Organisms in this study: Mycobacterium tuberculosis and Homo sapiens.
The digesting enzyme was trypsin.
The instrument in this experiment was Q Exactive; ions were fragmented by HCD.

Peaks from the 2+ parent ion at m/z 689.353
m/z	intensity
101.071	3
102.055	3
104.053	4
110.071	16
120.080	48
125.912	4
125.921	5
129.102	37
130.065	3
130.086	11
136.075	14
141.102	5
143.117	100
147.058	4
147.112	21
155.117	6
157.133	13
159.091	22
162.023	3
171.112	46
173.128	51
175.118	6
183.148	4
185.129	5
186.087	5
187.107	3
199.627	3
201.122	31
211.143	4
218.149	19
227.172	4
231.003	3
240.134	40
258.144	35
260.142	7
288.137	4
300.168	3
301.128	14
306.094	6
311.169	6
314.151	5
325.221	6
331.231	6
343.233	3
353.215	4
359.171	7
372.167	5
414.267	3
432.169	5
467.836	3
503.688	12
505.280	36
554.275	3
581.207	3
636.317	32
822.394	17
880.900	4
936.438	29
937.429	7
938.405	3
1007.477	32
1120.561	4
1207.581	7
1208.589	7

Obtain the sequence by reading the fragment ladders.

Precursor m/z = 689.353, charge = 2+, neutral mass = 1376.691 Da.

Series: y; read from: C-terminus; start: water plus a proton (19.018):
y1 147.112: +128.094 = K
y2 218.149: +71.037 = A
y3 331.231: +113.082 = L/I
y? 505.280: +174.049 = tentatively A + C, or S + S, order unknown
y? 636.317: +131.037 = M
y? 822.394: +186.077 = W
y? 936.438: +114.044 = N
y? 1007.477: +71.039 = A
y? 1120.561: +113.084 = L/I
y? 1207.581: +87.020 = S
Step from the final y ion to the whole peptide (MH+): 170.12 = tentatively A + V, or G + L/I, order unknown

b ions read from the N-terminal end; the starting point is a proton (1.007):
b2 171.112: +170.105 = tentatively A + V, or G + L/I, order unknown
b3 258.144: +87.032 = S

Reading, N- to C-terminus: [170.105 Da]SLANWM[174.049 Da]LAK (unresolved stretches are given as masses). Any L could be I.

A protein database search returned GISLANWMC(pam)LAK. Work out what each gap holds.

GI accounts for the 170.105 gap (calc. 170.106).
C(pam) accounts for the 174.049 gap (calc. 174.046).
The whole peptide comes to 1376.694 Da, against 1376.691 measured.

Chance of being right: 0.90
Peak identities:
- immonium M, 104.053
- y1-H2O, 129.102
- y1-NH3, 130.086
- a2, 143.117
- y1, 147.112
- internal-LA-CO, 157.133
- immonium W, 159.091
- b2, 171.112
- internal-LA, 185.129
- internal-AN, 186.087
- y2-NH3, 201.122
- y2, 218.149
- b3-H2O, 240.134
- b3, 258.144
- internal-C(pam)L-CO, 260.142
- internal-C(pam)L, 288.137
- internal-NW, 301.128
- internal-MC(pam), 306.094
- y3, 331.231
- b4-H2O, 353.215
- internal-C(pam)LA, 359.171
- internal-ANW, 372.167
- internal-NWM, 432.169
- y4, 505.280
- y5, 636.317
- y6, 822.394
- y7, 936.438
- y8, 1007.477
- y9, 1120.561
- y10, 1207.581
- y10 M+1, 1208.589